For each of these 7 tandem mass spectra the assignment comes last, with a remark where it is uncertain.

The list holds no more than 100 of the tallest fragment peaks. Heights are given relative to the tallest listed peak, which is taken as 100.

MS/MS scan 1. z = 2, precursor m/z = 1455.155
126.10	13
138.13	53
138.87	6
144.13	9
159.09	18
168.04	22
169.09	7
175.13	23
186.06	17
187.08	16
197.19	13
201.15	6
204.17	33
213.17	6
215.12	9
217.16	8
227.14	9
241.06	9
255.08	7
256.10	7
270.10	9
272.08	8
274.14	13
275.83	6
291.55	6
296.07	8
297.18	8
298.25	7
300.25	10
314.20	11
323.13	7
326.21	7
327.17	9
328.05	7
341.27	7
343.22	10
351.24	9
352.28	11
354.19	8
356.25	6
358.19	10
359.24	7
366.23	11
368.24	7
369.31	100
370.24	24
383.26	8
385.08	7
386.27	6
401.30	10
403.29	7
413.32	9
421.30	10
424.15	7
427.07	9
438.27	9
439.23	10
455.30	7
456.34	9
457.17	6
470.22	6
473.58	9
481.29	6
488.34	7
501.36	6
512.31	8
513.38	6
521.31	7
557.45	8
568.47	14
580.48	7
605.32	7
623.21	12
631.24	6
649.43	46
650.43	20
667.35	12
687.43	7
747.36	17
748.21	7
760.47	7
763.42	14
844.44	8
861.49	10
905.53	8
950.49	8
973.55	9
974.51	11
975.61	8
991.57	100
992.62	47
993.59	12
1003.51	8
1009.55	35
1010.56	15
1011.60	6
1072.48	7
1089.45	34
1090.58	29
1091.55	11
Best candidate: SVLTAGGVSGEELDENYVPMNPNS(ph)PPR
Reliability: 0.99
Peak labels: a2 (159.09), y1 (175.13), y2-NH3 (255.08), y2 (272.08), b3 (300.25), y3-H2O (351.24), y3 (369.31), y3 M+1 (370.24), b4-H2O (383.26), b4 (401.30), y4-H3PO4 (438.27), a6 (501.36), y6-H3PO4 (649.43), b8-H2O (667.35), y6 (747.36), y6 M+1 (748.21), y7-H3PO4 (763.42), y7 (861.49), y9-H3PO4 (991.57), y9-H3PO4 M+1 (992.62), y9-NH3 (1072.48), y9 (1089.45)

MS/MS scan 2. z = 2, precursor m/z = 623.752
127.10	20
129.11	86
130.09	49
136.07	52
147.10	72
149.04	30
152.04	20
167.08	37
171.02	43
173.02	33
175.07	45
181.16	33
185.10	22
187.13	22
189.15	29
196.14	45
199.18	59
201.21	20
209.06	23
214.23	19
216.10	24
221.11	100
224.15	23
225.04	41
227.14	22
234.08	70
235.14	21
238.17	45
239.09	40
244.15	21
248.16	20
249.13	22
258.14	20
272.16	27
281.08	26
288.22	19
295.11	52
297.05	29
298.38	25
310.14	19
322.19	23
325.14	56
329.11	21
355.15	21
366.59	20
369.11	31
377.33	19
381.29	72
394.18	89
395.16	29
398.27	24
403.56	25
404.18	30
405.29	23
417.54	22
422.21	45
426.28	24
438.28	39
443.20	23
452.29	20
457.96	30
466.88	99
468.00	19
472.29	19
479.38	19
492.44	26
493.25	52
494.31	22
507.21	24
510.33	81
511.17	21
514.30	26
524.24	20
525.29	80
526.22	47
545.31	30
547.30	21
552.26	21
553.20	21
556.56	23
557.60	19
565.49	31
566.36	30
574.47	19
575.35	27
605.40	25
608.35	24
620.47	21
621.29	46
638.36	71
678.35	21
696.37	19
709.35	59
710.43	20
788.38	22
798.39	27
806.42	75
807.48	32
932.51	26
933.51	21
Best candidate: ESGS(ph)PAQEFSK
Reliability: 0.85
Could also be: ES(ph)GSPAQEFSK 0.10
The doubt is over which residue is modified.
Peak labels, taking the likeliest candidate: y1-H2O (129.11), y1 (147.10), a2 (189.15), y2-H2O (216.10), y2 (234.08), y6^2 (355.15), y3 (381.29), y4 (510.33), y5 (638.36), y6 (709.35), y6 M+1 (710.43), y7-H2O (788.38), y7 (806.42), y7 M+1 (807.48), y9-H3PO4 (932.51)

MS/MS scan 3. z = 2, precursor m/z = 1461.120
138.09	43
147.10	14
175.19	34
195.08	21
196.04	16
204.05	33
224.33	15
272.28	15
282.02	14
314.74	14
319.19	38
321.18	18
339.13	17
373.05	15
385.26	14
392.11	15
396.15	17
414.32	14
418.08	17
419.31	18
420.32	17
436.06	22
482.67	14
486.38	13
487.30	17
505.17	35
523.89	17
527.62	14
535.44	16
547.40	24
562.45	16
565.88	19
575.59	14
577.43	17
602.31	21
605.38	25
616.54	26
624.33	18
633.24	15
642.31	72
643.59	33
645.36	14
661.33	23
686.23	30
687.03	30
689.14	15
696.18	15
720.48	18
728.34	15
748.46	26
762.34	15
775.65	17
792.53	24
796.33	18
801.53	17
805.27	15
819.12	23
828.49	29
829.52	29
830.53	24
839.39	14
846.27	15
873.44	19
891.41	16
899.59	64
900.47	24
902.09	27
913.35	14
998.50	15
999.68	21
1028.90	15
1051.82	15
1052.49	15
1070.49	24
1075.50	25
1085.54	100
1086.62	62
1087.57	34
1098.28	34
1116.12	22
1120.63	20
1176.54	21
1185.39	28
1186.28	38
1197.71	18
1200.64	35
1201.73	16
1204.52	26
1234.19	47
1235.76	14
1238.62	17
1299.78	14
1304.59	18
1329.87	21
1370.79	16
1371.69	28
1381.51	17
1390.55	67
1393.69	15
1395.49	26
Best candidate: unidentified

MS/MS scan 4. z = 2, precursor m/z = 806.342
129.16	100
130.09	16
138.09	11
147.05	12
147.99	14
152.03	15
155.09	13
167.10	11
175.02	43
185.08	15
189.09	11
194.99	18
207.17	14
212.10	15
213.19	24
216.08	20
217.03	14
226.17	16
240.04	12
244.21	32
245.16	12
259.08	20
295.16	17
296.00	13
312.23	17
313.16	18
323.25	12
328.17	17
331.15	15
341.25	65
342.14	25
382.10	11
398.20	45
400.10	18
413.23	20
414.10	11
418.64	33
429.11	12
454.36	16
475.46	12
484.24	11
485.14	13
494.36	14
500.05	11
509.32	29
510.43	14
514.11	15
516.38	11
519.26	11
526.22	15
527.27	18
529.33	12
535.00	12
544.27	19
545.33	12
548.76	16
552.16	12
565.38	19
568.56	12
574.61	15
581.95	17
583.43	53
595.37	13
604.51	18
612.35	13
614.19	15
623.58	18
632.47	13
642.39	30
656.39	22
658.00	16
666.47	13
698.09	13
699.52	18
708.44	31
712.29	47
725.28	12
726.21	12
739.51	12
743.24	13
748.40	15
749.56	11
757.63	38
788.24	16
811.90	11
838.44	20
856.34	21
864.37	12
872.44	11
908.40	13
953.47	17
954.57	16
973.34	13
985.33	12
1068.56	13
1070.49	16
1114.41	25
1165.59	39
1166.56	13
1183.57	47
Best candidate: DSKS(ph)EETLDEGPPK
Reliability: 0.80
Could also be: DSKSEET(ph)LDEGPPK 0.20
The doubt is over which residue is modified.
Peak labels, taking the likeliest candidate: y1-H2O (129.16), y1 (147.05), a2 (175.02), b2-H2O (185.08), y2-H2O (226.17), y2 (244.21), b3-H2O (313.16), y3-H2O (323.25), b3 (331.15), y3 (341.25), y4 (398.20), b4-H3PO4 (400.10), y5 (527.27), b5-H3PO4 (529.33), y6 (642.39), precursor-H3PO4^2 (757.63), y8 (856.34), b8-H3PO4 (872.44), y9 (985.33), y10 (1114.41), y11-H3PO4 (1183.57)

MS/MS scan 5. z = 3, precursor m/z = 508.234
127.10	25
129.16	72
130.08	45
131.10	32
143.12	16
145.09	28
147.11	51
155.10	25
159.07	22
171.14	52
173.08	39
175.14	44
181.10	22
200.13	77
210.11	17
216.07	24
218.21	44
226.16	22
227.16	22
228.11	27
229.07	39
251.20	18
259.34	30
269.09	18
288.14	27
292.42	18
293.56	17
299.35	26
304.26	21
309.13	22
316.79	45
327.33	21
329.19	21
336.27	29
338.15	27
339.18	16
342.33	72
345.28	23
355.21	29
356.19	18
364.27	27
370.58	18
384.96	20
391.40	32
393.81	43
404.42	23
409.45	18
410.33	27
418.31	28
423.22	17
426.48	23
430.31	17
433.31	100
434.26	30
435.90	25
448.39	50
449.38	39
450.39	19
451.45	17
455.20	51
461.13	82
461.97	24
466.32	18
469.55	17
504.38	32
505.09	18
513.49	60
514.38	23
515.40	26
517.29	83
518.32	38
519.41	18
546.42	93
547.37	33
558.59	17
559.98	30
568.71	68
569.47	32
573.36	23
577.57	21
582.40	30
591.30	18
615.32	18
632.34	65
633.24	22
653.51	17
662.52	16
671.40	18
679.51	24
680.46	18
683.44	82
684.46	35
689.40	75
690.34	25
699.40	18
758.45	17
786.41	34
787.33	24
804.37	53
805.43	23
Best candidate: TS(ph)TQENVHLSQAK
Reliability: 0.55
Could also be: T(ph)STQENVHLSQAK 0.45
The doubt is over which residue is modified.
Peak labels, taking the likeliest candidate: y1-H2O (129.16), y1 (147.11), b2-H3PO4 (171.14), y2 (218.21), b2 (269.09), y3-NH3 (329.19), y6^2 (342.33), y4 (433.31), y4 M+1 (434.26), y9^2 (513.49), y5 (546.42), y5 M+1 (547.37), y10^2 (577.57), b11^2 (653.51), y6 (683.44), y6 M+1 (684.46)

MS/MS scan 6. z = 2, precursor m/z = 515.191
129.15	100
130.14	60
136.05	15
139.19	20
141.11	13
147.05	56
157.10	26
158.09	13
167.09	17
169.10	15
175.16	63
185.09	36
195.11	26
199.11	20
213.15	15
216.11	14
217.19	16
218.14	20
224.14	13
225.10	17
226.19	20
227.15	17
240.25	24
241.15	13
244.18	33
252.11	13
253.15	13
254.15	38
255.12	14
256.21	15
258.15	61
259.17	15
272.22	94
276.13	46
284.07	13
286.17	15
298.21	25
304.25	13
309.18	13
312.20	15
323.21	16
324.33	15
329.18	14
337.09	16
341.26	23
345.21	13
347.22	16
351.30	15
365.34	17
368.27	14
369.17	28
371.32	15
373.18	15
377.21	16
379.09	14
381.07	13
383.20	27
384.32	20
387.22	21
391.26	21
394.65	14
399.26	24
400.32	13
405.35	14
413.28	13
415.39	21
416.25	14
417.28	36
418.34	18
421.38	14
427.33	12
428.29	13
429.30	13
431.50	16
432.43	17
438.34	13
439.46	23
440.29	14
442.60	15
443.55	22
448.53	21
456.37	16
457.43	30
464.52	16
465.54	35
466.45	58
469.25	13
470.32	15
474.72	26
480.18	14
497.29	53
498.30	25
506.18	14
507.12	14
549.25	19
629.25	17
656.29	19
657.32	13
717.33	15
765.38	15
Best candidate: S(ph)PSEGTDEK
Reliability: 0.90
Could also be: SPS(ph)EGTDEK 0.05
The doubt is over which residue is modified.
Peak labels, taking the likeliest candidate: y1-H2O (129.15), y1 (147.05), b2-H3PO4 (167.09), b3-H3PO4 (254.15), y2 (276.13), b4-H3PO4 or y7^2 (383.20), y3 (391.26), precursor-H3PO4^2 (466.45), precursor-H2O^2 (506.18), y5 (549.25), b7-H3PO4 (656.29), y7 (765.38)

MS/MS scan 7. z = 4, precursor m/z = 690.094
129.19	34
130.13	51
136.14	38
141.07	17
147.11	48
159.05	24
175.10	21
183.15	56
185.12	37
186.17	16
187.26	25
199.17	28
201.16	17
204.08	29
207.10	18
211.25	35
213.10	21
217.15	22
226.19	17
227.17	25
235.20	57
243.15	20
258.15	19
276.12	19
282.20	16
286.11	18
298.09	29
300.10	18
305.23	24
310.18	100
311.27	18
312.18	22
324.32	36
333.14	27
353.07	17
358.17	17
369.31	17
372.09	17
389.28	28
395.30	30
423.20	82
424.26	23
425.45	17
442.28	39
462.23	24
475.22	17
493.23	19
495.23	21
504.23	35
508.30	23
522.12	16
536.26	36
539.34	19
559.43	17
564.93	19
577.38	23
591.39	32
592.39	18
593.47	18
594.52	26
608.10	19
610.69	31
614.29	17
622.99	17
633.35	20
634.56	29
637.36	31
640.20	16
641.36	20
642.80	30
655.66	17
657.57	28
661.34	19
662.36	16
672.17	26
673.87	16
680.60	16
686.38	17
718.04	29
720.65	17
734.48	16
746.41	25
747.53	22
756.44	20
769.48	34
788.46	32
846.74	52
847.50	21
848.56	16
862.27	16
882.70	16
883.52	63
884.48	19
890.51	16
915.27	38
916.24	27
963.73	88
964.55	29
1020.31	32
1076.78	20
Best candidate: LS(ph)DPLLLPHHDETGGLVHLEDLEK
Reliability: 0.98
Peak labels: y1-H2O (129.19), y1 (147.11), b2-H3PO4 (183.15), y2-H2O (258.15), y2 (276.12), b3-H3PO4 (298.09), y3 (389.28), y7^2 (442.28), b4 (493.23), y4 (504.23), b5-H3PO4 (508.30), b14^3 (536.26), y16^3 or b11-H3PO4^2 (610.69), y5 (633.35), y17^3 (642.80), y13^2 (720.65), b7-H3PO4 (734.48), y6 (746.41), y21^3 (788.46), y15^2 (846.74), y7 (883.52), y7 M+1 (884.48), y16^2 (915.27), y17^2 (963.73), y18^2 (1020.31), y19^2 (1076.78)

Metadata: The sample was obtained from Mus musculus. The peptides were measured on Orbitrap Fusion Lumos. The fragment scans are low resolution (about ±0.5 m/z).